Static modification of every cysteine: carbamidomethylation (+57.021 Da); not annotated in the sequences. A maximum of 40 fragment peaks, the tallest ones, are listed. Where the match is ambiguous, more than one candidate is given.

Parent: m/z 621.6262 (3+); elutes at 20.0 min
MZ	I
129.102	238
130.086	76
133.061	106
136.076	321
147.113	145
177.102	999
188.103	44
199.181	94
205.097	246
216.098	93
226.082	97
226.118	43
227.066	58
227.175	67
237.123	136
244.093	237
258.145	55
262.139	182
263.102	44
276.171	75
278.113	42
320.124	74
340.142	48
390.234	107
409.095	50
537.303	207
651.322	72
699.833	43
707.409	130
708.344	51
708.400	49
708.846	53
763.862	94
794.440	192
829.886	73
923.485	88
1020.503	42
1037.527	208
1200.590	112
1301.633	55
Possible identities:
1. GFDQNTYNESGIFKDK, probability 0.99
Mods: none | Molecular formula: C82H119N21O29 | Calculated mass: 1861.8483 Da | Cleavages seen: 13 of 15 | Protein: Type II secretion system protein E (Cthe_1107, A3DEG0) | Taxon: Acetivibrio thermocellus | Order taken from the database: G1-F2, G11-I12
Peak identities: y1-H2O 129.102, y1-NH3 130.086, immonium Y 136.076, y1 147.113, a2 177.102, internal-NT-CO 188.103, b2 205.097, internal-NT 216.098, internal-DQ 244.093, internal-SGI 258.145, y2 262.139, internal-FD 263.102, internal-FK 276.171, internal-YN 278.113, b3 320.124, y3 390.234, y4 537.303, y11++ 651.322, y12-NH3++ 699.833, y6 707.409, y12++ 708.344, y12++ M+1 708.846, y13-NH3++ 763.862, y7 794.440, y14++ 829.886, y8 923.485, y9-NH3 1020.503, y9 1037.527, y10 1200.590, y11 1301.633

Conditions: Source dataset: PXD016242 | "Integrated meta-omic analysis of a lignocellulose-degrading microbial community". The sample: organism: SEM1b microbial consortium (Ruminiclostridium thermocellum, Coprothermobacter proteolyticus, Methanothermobacter thermautotrophicus and others); material: cells from culture; medium: spruce cellulose medium; time: 13 h. The peptides come from proteins digested with trypsin. Instrument = Q Exactive; fragmentation = HCD.